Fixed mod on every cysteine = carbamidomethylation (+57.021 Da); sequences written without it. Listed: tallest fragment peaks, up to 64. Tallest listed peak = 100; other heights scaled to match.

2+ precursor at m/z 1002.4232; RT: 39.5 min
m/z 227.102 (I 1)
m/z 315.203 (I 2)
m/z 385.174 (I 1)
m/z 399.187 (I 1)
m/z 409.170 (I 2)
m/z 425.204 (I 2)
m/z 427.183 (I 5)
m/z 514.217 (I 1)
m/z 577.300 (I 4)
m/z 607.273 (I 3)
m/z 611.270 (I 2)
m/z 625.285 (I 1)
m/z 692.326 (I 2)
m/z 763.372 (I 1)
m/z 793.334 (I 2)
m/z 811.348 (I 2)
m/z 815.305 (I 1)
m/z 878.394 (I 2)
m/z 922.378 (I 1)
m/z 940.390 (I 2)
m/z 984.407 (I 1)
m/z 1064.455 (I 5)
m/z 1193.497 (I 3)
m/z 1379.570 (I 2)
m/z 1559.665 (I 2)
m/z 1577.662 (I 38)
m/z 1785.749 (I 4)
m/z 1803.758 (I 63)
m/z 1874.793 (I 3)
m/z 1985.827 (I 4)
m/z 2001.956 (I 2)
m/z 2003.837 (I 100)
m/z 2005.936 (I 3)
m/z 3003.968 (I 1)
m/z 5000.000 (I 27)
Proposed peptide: EAPEPTGEEGDDADFEAPK 0.90
Modified residues: none; Formula: C84H122N20O37; Mass error: +1.9 ppm; Intensity explained: 84%; Backbone bonds with an ion: 7 of 18; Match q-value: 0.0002; Neutral mass: 2002.832 Da; Order not fixed by the main ion series: P3-E4, P5-T6, G7-E8, G10-E16, A17-K19
Fragment annotation: 227.10 int PE | 315.20 y3 | 385.17 int EPTG | 399.19 a4 | 409.17 b4-H2O | 425.20 int PEPT | 427.18 b4 | 514.22 int PTGEE | 607.27 b6-H2O | 611.27 int PEPTGE | 625.29 b6 | 793.33 b8-H2O | 811.35 b8 | 922.38 b9-H2O | 940.39 b9 | 1064.46 y10 | 1193.50 y11 | 1379.57 y13 | 1559.67 y15-H2O | 1577.66 y15 | 1785.75 y17-H2O | 1803.76 y17 | 1874.79 y18 | 2003.84 p

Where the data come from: The sample material stems from Adineta vaga. Sample conditions: material: whole animal soluble protein extract. The protein sample was treated with trypsin for digestion. Acquisition instrument: timsTOF Pro.